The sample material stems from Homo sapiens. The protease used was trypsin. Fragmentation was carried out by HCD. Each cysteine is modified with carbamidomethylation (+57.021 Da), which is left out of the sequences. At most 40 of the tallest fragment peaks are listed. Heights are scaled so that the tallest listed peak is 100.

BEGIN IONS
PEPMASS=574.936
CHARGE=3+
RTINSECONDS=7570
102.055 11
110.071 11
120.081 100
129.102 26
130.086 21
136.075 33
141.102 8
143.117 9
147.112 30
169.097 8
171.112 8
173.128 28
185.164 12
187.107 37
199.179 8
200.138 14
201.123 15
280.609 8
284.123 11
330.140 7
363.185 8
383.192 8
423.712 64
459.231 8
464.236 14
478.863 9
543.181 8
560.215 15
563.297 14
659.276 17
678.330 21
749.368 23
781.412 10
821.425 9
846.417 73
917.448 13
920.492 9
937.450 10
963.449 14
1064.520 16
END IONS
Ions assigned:
  147.112 y1
  363.185 y3
  464.236 y4
  563.297 y5
  678.330 y6
  749.368 y7
  846.417 y8
  423.712 y8++
  917.448 y9
  459.231 y9++
  1064.520 y10
  171.112 b2
  560.215 b5
  659.276 b6
  129.102 y1-H2O
  130.086 y1-NH3
  543.181 b5-NH3
  143.117 a2
  141.102 internal-AP-CO
  169.097 internal-AP
  173.128 internal-VT-CO
  201.123 internal-VT
  284.123 internal-PAD
  383.192 internal-PADV
  102.055 Imm-E
  120.081 Imm-F
Peptide call: LGN(deam)NCVFAPADVTSEK
Posterior probability: 0.75
Alternative assignments: LGNN(deam)CVFAPADVTSEK, probability 0.25
Positional isomers that this scan does not fully resolve.
Protein match: 3-hydroxyacyl-CoA dehydrogenase type-2 (HSD17B10, Q99714) | Species: Homo sapiens | Neutral mass: 1721.786 Da